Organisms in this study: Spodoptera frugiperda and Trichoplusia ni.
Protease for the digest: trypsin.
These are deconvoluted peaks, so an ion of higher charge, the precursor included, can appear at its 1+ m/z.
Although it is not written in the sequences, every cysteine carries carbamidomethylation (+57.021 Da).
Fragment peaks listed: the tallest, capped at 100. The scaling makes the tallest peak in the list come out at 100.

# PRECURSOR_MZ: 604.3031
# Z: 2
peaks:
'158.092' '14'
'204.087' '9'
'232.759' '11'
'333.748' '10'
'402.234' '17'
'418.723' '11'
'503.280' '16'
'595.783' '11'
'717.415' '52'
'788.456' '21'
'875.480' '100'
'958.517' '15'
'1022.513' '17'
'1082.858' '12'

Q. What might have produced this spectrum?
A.
1) NAM[+15.9949]SAITTGPTK - confident, 99%

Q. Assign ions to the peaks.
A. y9 at 875.480 | y7 at 717.415 | y8 at 788.456 | y10 at 1022.513 | y4 at 402.234 | y5 at 503.280 | y10-CH4SO at 958.517 | a2 at 158.092 | parent-NH3++ at 595.783

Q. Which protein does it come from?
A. THO complex subunit 4 isoform X1 (LOC113499040, A0A7E5W3G4, Trichoplusia ni), residues 100 to 111.

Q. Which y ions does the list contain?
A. y4, y5, y7, y8, y9 and y10.